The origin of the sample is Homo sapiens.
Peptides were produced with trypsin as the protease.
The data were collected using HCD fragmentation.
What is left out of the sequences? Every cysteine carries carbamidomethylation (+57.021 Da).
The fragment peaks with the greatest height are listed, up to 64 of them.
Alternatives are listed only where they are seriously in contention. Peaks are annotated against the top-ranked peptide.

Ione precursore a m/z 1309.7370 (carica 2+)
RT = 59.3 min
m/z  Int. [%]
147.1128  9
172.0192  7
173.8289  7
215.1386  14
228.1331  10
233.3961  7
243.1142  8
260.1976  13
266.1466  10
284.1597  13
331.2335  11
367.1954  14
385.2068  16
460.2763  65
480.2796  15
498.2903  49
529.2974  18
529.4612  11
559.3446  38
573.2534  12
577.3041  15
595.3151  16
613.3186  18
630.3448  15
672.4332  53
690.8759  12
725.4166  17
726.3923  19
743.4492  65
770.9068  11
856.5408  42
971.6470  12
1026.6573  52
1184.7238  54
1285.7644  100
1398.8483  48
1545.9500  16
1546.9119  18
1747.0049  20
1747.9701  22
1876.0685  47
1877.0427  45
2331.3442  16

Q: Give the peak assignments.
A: y1 +K 147.11; y2 +L 260.20; y3 +A 331.23; y4 +E 460.28; y5 +V 559.34; y6 +L 672.43; y8 +LA 856.54; y10 +GI 1026.66; y12 +GT 1184.72; y13 +T 1285.76; y14 +I 1398.85; y15 +F 1545.95; y17 +SN 1747.00; y18 +E 1876.07; b2 +TL 215.14; b6 630.34; b4-H2O 385.21; b5-H2O 498.29; b6-NH3 613.32; b7-H2O 725.42; b7-NH3 726.39; int. LN 228.13

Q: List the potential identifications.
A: TLTSLNIESNFITGTGILALVEALK
Posterior probability: 99%